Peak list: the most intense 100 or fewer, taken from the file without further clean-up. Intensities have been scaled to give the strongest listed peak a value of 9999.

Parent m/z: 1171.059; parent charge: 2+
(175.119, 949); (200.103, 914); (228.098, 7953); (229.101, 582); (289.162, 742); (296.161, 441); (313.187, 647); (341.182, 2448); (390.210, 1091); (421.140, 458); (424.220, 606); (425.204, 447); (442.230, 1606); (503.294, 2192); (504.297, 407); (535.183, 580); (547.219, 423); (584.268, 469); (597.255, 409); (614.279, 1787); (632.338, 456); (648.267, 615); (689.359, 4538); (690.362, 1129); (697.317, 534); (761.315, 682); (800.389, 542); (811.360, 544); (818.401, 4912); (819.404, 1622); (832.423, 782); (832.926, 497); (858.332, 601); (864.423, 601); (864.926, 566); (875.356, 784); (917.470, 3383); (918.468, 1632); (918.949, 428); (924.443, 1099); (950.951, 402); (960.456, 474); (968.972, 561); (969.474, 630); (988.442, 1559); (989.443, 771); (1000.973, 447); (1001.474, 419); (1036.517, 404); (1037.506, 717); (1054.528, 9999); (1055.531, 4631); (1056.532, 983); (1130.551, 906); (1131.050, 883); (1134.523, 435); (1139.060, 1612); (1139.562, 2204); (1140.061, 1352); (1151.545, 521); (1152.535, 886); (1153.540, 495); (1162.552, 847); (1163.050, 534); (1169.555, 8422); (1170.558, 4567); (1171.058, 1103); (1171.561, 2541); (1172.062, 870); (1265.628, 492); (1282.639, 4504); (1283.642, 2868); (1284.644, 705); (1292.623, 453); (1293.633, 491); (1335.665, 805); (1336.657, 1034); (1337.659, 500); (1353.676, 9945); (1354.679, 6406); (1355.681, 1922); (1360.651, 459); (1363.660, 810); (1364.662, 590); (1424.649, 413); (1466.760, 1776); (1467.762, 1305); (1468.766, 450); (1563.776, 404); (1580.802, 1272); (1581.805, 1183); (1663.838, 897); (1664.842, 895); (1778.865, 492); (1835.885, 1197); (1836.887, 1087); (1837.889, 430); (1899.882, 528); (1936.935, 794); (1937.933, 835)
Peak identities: 175.119 -> y1 +R; 289.162 -> y2 +N; 390.210 -> y3 +T; 503.294 -> y4 +L; 632.338 -> y5 +E; 689.359 -> y6 +G; 818.401 -> y7 +E; 917.470 -> y8 +V; 1054.528 -> y9 +H; 1282.639 -> y11 +ID; 1353.676 -> y12 +A; 1466.760 -> y13 +I; 1580.802 -> y14 +N; 864.423 -> y15++ +M[Oxidation]; 1899.882 -> y17 +GD; 1000.973 -> y18++ +T; 228.098 -> b2 +[Delta:H(2)C(2)]-SN; 341.182 -> b3 +I; 442.230 -> b4 +T; 614.279 -> b6 +GD; 761.315 -> b7 +M[Oxidation]; 875.356 -> b8 +N; 988.442 -> b9 +I; 1424.649 -> b13; 800.389 -> y7-H2O; 1036.517 -> y9-H2O; 1037.506 -> y9-NH3; 1151.545 -> y10-H2O; 1152.535 -> y10-NH3; 1335.665 -> y12-H2O; 1336.657 -> y12-NH3; 1563.776 -> y14-NH3; 1663.838 -> y15-CH4SO; 832.423 -> y15-CH4SO++; 1778.865 -> y16-CH4SO; 1835.885 -> y17-CH4SO; 1936.935 -> y18-CH4SO; 968.972 -> y18-CH4SO++; 424.220 -> b4-H2O; 425.204 -> b4-NH3; 597.255 -> b6-NH3; 697.317 -> b7-CH4SO; 811.360 -> b8-CH4SO; 858.332 -> b8-NH3; 924.443 -> b9-CH4SO; 1360.651 -> b13-CH4SO; 200.103 -> a2; 313.187 -> a3; 1139.060 -> parent-CH4SO++; 1162.552 -> parent-NH3++; 1171.058 -> parent++; 421.140 -> internal TGDM[Oxidation]; 229.101 -> b2 isotope; 504.297 -> y4 isotope; 690.362 -> y6 isotope; 819.404 -> y7 isotope; 832.926 -> y15-CH4SO++ isotope; 864.926 -> y15++ isotope; 918.468 -> y8 isotope; 969.474 -> y18-CH4SO++ isotope; 989.443 -> b9 isotope; 1001.474 -> y18++ isotope; 1055.531 -> y9 isotope; 1056.532 -> y9 2nd isotope; 1139.562 -> parent-CH4SO++ isotope; 1140.061 -> parent-CH4SO++ 2nd isotope; 1153.540 -> y10-NH3 isotope; 1163.050 -> parent-NH3++ isotope; 1171.561 -> parent++ isotope; 1172.062 -> parent++ 2nd isotope; 1283.642 -> y11 isotope; 1284.644 -> y11 2nd isotope; 1337.659 -> y12-NH3 isotope; 1354.679 -> y12 isotope; 1355.681 -> y12 2nd isotope; 1467.762 -> y13 isotope; 1468.766 -> y13 2nd isotope; 1581.805 -> y14 isotope; 1664.842 -> y15-CH4SO isotope; 1836.887 -> y17-CH4SO isotope; 1837.889 -> y17-CH4SO 2nd isotope; 1937.933 -> y18-CH4SO isotope
Top candidate: [Delta:H(2)C(2)]-SNITGDM[Oxidation]NIAIDHVEGELTNR, 0.70

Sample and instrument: Derived from Flavobacterium johnsoniae UW101. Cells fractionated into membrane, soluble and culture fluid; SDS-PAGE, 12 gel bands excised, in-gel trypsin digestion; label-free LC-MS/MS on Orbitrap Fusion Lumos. Protease used: trypsin. Acquired on Orbitrap Fusion Lumos.